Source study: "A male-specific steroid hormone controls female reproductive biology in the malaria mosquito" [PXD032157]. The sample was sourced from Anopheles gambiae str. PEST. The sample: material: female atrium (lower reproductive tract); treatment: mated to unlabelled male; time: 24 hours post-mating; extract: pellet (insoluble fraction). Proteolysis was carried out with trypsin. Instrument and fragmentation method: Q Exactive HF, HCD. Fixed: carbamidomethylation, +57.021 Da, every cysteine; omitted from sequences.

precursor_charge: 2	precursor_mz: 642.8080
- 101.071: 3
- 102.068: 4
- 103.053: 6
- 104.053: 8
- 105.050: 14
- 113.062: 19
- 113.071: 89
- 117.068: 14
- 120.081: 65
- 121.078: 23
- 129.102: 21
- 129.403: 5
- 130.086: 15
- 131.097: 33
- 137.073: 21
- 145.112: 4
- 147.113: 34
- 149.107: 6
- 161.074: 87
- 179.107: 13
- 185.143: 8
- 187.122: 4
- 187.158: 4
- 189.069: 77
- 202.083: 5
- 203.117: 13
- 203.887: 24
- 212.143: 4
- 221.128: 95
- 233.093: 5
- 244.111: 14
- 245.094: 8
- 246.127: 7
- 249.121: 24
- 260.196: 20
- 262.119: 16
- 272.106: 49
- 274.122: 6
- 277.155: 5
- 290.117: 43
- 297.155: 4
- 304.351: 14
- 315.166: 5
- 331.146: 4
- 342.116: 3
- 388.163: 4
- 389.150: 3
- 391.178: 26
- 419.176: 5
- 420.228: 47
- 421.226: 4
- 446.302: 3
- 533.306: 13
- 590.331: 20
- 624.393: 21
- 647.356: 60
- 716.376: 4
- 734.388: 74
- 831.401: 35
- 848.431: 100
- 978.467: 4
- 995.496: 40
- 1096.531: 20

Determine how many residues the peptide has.
Number of residues: 12.

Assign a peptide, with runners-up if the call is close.
  GMTFNSGGLCLK: 99%

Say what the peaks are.
104.05 [imm(M)] | 120.08 [imm(F)] | 129.10 [y1-H2O] | 130.09 [y1-NH3] | 147.11 [y1] | 161.07 [a2] | 189.07 [b2] | 202.08 [internal-NS] | 221.13 [internal-TF-CO] | 233.09 [internal-MT] | 246.13 [internal-LC-CO] | 249.12 [internal-TF] | 260.20 [y2] | 262.12 [a3] | 272.11 [b3-H2O] | 274.12 [internal-LC] | 290.12 [b3] | 315.17 [internal-SGGL] | 331.15 [internal-GLC] | 388.16 [internal-GGLC] | 419.18 [b4-H2O] | 420.23 [y3] | 533.31 [y4] | 590.33 [y5] | 647.36 [y6] | 716.38 [y7-H2O] | 734.39 [y7] | 831.40 [y8-NH3] | 848.43 [y8] | 978.47 [y9-NH3] | 995.50 [y9] | 1096.53 [y10]

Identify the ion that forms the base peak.
Ion y8 is the peak at m/z 848.431: the last 8 residues (NSGGLCLK), charge 1+.

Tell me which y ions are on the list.
y1, y2, y3, y4, y5, y6, y7, y8, y9 and y10.

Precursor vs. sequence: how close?
Calculated m/z: 642.8074; error: +0.9 ppm.

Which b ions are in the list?
b2 and b3.